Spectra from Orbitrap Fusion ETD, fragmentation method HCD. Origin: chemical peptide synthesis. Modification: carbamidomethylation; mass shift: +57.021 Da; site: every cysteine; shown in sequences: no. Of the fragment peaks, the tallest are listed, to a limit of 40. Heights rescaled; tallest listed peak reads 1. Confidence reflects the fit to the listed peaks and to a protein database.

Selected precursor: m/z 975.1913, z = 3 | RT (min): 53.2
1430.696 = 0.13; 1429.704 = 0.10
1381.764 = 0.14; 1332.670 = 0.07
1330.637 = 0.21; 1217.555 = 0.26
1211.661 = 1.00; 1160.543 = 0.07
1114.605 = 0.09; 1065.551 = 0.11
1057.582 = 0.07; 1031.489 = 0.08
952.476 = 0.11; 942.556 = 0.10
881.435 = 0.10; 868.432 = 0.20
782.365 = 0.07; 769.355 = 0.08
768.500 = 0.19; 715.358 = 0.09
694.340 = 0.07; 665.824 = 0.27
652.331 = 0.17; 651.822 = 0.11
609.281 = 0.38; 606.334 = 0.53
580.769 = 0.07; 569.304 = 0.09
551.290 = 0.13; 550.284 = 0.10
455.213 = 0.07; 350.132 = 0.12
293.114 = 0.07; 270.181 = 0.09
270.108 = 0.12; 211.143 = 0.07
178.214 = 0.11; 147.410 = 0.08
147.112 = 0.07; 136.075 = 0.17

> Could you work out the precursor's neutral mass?
By the relation M = (m/z − 1.00728) × 3, M is 2922.552 Da.

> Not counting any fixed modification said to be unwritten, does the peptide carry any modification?
No modification to report.

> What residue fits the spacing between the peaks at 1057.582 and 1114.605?
Observed 57.023, residue mass 57.021, matched to glycine (G).

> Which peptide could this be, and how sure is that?
LGHGAFGEVYEGLVIGLPGDSSPLQVAIK, probability 99%

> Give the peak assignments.
* 136.075 = imm. Y
* 147.112 = y(1)
* 211.143 = int(LP)
* 270.108 = int(PGD)
* 270.181 = int(GLV)
* 293.114 = int(YE)
* 350.132 = int(YEG)
* 580.769 = b(11)++
* 606.334 = y(12)++
* 609.281 = b(12)++
* 665.824 = b(13)++
* 715.358 = b(14)++
* 768.500 = y(7)
* 769.355 = b(8)
* 868.432 = b(9)
* 942.556 = y(9)
* 1031.489 = b(10)
* 1057.582 = y(10)
* 1114.605 = y(11)
* 1160.543 = b(11)
* 1211.661 = y(12)
* 1217.555 = b(12)
* 1330.637 = b(13)
* 1332.670 = b(27)++
* 1381.764 = y(14)
* 1429.704 = b(14)
* 1430.696 = b(14) M+1